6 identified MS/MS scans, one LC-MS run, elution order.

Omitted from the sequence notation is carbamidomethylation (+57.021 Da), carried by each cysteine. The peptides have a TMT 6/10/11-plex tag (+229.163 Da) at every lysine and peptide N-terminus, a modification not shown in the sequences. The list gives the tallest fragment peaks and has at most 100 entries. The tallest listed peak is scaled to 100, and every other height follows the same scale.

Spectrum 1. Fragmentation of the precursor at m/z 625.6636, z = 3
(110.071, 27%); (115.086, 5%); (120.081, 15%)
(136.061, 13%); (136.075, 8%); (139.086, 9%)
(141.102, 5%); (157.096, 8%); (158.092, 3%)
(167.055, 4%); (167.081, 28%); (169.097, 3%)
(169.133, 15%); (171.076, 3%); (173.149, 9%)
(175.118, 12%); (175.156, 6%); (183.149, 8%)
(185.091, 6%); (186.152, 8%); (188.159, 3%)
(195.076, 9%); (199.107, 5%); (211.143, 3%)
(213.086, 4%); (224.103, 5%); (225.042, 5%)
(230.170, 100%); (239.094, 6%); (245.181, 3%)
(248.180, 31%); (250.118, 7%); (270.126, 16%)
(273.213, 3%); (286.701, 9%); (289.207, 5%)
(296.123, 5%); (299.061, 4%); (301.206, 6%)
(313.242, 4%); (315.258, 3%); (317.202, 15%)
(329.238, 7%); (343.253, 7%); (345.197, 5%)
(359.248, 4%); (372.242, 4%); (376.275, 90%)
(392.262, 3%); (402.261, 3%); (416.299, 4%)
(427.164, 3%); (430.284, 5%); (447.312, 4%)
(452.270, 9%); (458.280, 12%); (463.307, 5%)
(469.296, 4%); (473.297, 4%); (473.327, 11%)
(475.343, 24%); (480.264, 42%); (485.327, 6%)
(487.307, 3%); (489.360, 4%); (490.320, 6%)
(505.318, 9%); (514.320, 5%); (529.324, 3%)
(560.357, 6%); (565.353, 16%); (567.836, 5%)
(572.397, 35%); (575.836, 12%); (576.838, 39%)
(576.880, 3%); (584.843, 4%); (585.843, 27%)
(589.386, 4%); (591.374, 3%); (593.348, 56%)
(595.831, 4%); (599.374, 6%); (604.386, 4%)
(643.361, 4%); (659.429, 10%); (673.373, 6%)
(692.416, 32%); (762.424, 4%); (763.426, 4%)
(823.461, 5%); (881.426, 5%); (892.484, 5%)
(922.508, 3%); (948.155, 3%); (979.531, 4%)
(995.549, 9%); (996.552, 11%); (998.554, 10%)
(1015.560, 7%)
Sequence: SYIVMS(+79.97)PESPVK [very strong, 98%]
Elemental formula: C76[13C]8H138N15[15N]2O26PS
Protein's organism: Homo sapiens
Peak identities: 136.075 imm Y | 230.170 tag ion | 286.701 y3²⁺ | 289.207 a1 | 317.202 b1 | 359.248 y1-NH3 | 376.275 y1 | 452.270 a2 | 475.343 y2 | 480.264 b2 | 565.353 a3 | 572.397 y3 | 593.348 b3 | 659.429 y4 | 692.416 b4 | 823.461 b5 | 892.484 b6-H3PO4

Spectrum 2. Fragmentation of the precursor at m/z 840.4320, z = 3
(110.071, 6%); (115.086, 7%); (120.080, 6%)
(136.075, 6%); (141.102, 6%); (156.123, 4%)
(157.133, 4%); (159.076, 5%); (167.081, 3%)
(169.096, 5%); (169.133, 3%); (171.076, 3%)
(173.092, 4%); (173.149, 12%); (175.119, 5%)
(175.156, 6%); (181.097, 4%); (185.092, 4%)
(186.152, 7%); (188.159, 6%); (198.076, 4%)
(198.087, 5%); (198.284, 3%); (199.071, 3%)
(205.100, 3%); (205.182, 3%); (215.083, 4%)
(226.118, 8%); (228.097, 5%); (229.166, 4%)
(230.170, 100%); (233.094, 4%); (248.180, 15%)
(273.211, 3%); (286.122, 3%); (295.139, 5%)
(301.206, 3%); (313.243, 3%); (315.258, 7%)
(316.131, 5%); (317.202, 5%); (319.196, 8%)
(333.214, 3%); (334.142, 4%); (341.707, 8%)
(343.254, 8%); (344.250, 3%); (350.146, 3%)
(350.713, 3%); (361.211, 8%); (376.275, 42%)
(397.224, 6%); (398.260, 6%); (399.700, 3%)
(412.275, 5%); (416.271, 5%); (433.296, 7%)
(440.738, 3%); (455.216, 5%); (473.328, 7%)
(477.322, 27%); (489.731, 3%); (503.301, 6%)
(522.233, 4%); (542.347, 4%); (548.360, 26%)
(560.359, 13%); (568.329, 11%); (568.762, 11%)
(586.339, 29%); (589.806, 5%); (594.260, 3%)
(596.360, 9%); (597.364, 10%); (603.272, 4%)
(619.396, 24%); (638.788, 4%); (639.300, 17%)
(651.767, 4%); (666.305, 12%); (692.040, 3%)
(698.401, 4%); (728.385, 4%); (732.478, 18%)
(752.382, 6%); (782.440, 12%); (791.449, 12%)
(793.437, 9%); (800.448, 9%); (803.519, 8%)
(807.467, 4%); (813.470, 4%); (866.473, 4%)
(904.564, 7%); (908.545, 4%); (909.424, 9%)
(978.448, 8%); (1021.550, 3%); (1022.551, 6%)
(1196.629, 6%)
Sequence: SVST(+79.97)PQSTGSAATMTALAATK [very strong, 98%]
Elemental formula: C97[13C]8H182N25[15N]2O39PS
Protein's organism: Homo sapiens
Peak identities: 230.170 tag ion | 316.131 int TMT-H2O | 317.202 b1 | 334.142 int TMT | 376.275 y1 | 398.260 b2-H2O | 416.271 b2 | 477.322 y2 | 503.301 b3 | 548.360 y3 | 586.339 b4-H3PO4 | 619.396 y4 | 666.305 b4-H2O | 732.478 y5 | 803.519 y6 | 904.564 y7 | 909.424 b6 | 978.448 b7-H2O

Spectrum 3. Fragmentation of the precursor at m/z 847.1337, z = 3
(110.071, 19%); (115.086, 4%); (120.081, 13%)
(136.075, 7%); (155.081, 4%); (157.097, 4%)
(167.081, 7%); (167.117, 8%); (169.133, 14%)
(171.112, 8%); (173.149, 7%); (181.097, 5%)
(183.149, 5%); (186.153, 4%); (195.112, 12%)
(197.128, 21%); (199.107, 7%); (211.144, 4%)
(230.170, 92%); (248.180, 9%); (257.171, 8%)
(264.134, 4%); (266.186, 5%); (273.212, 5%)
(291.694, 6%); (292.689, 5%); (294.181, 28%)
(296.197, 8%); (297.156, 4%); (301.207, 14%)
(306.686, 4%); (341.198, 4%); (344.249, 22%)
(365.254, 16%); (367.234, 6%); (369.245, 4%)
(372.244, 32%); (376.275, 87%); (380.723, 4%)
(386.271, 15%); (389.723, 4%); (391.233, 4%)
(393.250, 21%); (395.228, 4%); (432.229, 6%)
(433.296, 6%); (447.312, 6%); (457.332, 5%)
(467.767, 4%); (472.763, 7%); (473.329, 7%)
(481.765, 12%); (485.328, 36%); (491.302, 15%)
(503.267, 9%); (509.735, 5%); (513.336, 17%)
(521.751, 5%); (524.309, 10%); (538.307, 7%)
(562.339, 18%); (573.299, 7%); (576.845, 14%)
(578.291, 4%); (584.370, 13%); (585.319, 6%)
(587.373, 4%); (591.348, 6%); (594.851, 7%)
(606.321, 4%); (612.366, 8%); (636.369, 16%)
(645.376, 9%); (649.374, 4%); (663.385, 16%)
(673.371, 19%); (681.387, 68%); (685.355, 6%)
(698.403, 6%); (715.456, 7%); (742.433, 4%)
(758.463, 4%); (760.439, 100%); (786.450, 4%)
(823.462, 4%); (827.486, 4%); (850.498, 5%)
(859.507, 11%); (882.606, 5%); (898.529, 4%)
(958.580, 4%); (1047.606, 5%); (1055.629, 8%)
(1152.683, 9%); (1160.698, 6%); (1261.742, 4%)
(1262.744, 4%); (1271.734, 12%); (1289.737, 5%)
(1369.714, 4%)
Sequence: RPES(+79.97)PPSILTPPVVPTADK [very strong, 99%]
Elemental formula: C106[13C]8H190N25[15N]2O35P
Protein's organism: Homo sapiens
Peak identities: 230.170 tag ion | 294.181 int PPV | 296.197 int PVV | 306.686 b3²⁺ | 341.198 b4-H3PO4²⁺ | 376.275 y1 | 380.723 y5²⁺ | 386.271 b1 | 389.723 b5-H3PO4²⁺ | 393.250 int PPVV | 395.228 int PPSI | 481.765 b7-H3PO4²⁺ | 491.302 y2 | 521.751 b7-H2O²⁺ | 538.307 b8-H3PO4²⁺ | 562.339 y3 | 576.845 y9²⁺ | 578.291 b8-H2O²⁺ | 584.370 a3 | 591.348 int PPVVPT | 594.851 b9-H3PO4²⁺ | 612.366 b3 | 645.376 y4-H2O | 663.385 y4 | 681.387 b4-H3PO4 | 685.355 b10-H2O²⁺ | 742.433 y5-H2O | 760.439 y5 | 859.507 y6 | 958.580 y7 | 1055.629 y8 | 1152.683 y9 | 1289.737 b10-H3PO4 | 1369.714 b10-H2O

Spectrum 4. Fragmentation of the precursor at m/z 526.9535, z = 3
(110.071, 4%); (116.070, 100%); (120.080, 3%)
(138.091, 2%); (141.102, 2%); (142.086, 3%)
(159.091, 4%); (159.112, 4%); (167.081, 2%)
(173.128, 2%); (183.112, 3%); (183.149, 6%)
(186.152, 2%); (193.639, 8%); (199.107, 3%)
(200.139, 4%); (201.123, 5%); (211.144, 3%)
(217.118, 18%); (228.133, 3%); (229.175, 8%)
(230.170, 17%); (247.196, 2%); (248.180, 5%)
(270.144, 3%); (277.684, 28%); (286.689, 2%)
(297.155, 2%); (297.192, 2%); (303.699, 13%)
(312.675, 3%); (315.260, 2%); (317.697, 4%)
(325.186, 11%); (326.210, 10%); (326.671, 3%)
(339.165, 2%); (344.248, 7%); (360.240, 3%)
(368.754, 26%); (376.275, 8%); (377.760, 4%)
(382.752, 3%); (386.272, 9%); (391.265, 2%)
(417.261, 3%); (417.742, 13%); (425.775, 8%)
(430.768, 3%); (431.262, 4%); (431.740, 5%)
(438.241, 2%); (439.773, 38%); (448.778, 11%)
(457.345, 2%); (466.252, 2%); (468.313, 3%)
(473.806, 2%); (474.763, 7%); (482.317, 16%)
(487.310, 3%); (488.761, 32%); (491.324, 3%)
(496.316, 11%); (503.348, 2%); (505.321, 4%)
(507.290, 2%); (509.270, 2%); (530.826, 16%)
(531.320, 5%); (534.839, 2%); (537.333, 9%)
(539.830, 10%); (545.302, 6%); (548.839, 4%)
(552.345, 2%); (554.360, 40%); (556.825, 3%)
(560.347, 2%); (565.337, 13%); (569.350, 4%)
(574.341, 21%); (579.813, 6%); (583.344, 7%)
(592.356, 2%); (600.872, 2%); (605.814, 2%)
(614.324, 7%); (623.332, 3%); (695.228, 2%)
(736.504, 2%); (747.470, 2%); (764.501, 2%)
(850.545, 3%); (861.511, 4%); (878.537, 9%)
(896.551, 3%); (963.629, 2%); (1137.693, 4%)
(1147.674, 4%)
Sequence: RVS(+79.97)PLNLSSVTP [very strong, 99%]
Elemental formula: C63[13C]4H117N17[15N]O23P
Protein's organism: Homo sapiens
Peak identities: 116.070 y1 | 173.128 int LS-CO | 183.112 int LS-H2O | 183.149 int PL-CO | 193.639 b1²⁺ | 199.107 y2-H2O | 200.139 int LN-CO | 201.123 int LS | 211.144 int PL | 217.118 y2 | 228.133 int LN | 230.170 tag ion | 277.684 b3-H3PO4²⁺ | 325.186 int PLN | 326.210 b4-H3PO4²⁺ | 326.671 b3²⁺ | 382.752 b5-H3PO4²⁺ | 386.272 b1 | 431.740 b5²⁺ | 439.773 b6-H3PO4²⁺ | 457.345 a2 | 468.313 b2-NH3 | 488.761 b6²⁺ | 496.316 b7-H3PO4²⁺ | 539.830 b8-H3PO4²⁺ | 545.302 b7²⁺ | 554.360 b3-H3PO4 | 579.813 b8-H2O²⁺ | 583.344 b9-H3PO4²⁺ | 623.332 b9-H2O²⁺ | 764.501 b5-H3PO4 | 878.537 b6-H3PO4

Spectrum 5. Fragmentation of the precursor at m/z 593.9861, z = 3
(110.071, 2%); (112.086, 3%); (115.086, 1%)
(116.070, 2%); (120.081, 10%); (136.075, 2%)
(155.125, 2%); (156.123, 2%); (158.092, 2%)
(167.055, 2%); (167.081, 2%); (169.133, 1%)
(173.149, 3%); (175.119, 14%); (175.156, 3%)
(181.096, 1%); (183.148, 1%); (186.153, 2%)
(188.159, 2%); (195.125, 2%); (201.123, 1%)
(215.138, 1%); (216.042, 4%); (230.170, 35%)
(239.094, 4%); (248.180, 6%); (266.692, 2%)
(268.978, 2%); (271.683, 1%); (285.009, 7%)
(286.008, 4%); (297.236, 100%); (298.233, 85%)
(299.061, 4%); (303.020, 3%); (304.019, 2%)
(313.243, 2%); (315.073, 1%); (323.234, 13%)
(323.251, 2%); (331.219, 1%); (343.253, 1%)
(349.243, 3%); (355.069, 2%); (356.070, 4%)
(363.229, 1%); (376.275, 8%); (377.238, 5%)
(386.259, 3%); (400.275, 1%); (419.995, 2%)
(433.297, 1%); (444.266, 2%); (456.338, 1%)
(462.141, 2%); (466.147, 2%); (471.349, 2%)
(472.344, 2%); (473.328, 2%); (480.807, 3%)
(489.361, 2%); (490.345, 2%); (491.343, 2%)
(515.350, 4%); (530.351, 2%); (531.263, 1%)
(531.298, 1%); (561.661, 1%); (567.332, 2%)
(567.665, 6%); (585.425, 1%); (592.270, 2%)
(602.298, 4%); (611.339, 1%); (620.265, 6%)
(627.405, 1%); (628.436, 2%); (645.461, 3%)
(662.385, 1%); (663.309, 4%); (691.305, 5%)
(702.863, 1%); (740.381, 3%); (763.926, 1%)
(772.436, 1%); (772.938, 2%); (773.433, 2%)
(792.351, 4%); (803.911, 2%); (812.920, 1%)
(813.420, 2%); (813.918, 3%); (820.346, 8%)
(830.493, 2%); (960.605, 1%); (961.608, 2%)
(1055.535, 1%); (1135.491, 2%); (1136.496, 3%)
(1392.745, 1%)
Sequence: FY(+79.97)AELSDLKR [very strong, 99%]
Elemental formula: C73[13C]8H129N16[15N]2O24P
Protein's organism: Homo sapiens
Peak identities: 112.086 imm R-NH3 | 120.081 imm F | 136.075 imm Y | 158.092 y1-NH3 | 175.119 y1 | 216.042 imm Y(ph) | 230.170 tag ion | 266.692 y2²⁺ | 323.234 y3²⁺ | 349.243 a1 | 377.238 b1 | 480.807 y6²⁺ | 515.350 y2-NH3 | 592.270 a2 | 620.265 b2 | 628.436 y3-NH3 | 645.461 y3 | 663.309 a3 | 691.305 b3 | 792.351 a4 | 820.346 b4 | 830.493 y5-NH3 | 960.605 y6 | 961.608 y6 iso1 | 1135.491 b7 | 1136.496 b7 iso1

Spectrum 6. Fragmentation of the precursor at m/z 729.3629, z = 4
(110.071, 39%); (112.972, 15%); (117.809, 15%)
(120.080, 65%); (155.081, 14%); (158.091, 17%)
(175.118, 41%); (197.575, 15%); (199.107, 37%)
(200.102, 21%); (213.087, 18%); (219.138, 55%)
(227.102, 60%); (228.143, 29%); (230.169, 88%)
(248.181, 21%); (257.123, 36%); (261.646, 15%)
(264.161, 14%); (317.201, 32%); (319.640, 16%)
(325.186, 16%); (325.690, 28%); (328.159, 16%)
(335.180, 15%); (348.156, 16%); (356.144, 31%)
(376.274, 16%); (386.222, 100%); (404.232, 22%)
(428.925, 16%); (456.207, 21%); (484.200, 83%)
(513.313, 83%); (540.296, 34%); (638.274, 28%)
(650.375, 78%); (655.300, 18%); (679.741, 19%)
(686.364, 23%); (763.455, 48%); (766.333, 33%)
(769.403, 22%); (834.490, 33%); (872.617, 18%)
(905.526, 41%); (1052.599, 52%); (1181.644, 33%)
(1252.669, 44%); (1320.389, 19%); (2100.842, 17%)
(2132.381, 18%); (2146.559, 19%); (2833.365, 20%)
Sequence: SS(+79.97)PGQTPEEGAQALAEFAALHGPALR [very strong, 98%]
Elemental formula: C121[13C]4H198N34[15N]O43P
Protein's organism: Homo sapiens
Peak identities: 110.071 imm H | 120.080 imm F | 155.081 int PG | 158.091 y1-NH3 | 175.118 y1 | 199.107 int TP | 200.102 int AQ | 227.102 int PE | 230.169 tag ion | 257.123 int GAQ | 317.201 b1 | 325.690 y6²⁺ | 328.159 int GAQA | 348.156 int AEF | 356.144 int PEE | 386.222 b2-H3PO4 | 456.207 a2 | 484.200 b2 | 513.313 y5 | 540.296 b4-H3PO4 | 638.274 b4 | 650.375 y6 | 763.455 y7 | 766.333 b5 | 769.403 b6-H3PO4 | 834.490 y8 | 905.526 y9 | 1052.599 y10 | 1181.644 y11 | 1252.669 y12

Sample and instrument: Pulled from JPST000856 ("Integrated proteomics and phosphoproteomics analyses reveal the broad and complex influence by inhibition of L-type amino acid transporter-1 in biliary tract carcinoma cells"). Taxonomy: Homo sapiens. The sample: strain: HuCCT1; material: biliary tract cancer cells; extract: IMAC phosphopeptide enrichment. The peptides come from proteins digested with trypsin. Data acquired on Q Exactive.